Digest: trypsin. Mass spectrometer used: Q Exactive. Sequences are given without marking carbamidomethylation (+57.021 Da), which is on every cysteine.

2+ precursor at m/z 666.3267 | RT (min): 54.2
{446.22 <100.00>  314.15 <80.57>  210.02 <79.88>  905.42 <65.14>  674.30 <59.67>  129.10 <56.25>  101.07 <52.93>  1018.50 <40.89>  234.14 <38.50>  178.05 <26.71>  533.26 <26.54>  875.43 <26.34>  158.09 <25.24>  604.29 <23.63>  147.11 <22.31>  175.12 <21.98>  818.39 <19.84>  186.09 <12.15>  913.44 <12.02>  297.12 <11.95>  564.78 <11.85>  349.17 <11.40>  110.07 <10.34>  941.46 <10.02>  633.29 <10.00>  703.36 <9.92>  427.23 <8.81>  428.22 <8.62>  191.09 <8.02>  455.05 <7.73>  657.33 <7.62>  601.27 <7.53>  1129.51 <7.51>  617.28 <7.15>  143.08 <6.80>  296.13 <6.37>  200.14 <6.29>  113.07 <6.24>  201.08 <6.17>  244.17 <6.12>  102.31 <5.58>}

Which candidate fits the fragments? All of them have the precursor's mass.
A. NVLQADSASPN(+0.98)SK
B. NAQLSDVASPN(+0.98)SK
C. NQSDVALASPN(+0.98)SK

B.

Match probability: 0.99
Peak labels:
m/z 101.07: imm Q
m/z 129.10: y1-H2O
m/z 147.11: y1
m/z 158.09: a2
m/z 186.09: b2
m/z 234.14: y2
m/z 296.13: b3-H2O
m/z 297.12: b3-NH3
m/z 314.15: b3
m/z 349.17: y3
m/z 427.23: b4
m/z 428.22: y4-H2O
m/z 446.22: y4
m/z 533.26: y5
m/z 564.78: y11-H2O^2
m/z 604.29: y6
m/z 703.36: y7
m/z 818.39: y8
m/z 905.42: y9
m/z 1018.50: y10